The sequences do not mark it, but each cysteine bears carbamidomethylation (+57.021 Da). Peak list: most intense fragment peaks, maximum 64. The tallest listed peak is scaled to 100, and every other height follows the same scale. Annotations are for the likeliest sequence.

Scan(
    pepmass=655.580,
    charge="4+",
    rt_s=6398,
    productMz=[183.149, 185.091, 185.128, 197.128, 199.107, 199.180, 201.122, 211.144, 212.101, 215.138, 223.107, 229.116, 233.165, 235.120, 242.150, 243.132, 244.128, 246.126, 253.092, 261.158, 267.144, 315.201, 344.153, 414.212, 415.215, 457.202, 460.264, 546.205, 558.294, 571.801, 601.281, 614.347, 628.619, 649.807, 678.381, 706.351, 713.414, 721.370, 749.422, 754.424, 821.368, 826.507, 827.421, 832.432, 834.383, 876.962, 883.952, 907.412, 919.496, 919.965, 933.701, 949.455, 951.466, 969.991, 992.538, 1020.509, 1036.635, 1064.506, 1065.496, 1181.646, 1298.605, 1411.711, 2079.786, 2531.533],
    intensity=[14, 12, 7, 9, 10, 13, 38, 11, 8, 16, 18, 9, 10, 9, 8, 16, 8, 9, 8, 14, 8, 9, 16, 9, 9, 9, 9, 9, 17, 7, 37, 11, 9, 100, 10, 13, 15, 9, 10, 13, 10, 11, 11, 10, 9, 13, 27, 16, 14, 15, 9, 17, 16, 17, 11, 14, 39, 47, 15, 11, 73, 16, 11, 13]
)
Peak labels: 821.368 is y6 | 949.455 is y7 | 1064.506 is y8 | 601.281 is y9 2+ | 1298.605 is y10 | 649.807 is y10 2+ | 1411.711 is y11 | 706.351 is y11 2+ | 827.421 is y13 2+ | 883.952 is y14 2+ | 969.991 is y16 2+ | 1020.509 is y17 2+ | 201.122 is b2 | 183.149 is int LP-CO | 185.128 is int AL | 211.144 is int LP | 215.138 is int IE-CO | 235.120 is int PH | 243.132 is int IE | 244.128 is int DK | 253.092 is int HD | 415.215 is int TALE
Possible identities:
1. SIESYTTALELLPHDKNCLVCR - almost certain, 99%
Elemental formula: C112H183N31O37S2; Explained intensity: 51%; Precursor neutral mass: 2618.291 Da; Residues the ladder does not order: S1-I2, E3-Y5, T7-A8, E10-L11, N17-R22

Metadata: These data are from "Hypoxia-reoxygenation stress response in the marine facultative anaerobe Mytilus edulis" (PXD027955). Source species: Mytilus edulis. Recorded for this sample: material: digestive gland mitochondria; extract: phosphoprotein enrichment; treatment: hypoxia-reoxygenation (10 min anoxia, 15 min reoxygenation). For digestion, trypsin was used. The mass spectrometer used for acquisition was Q Exactive.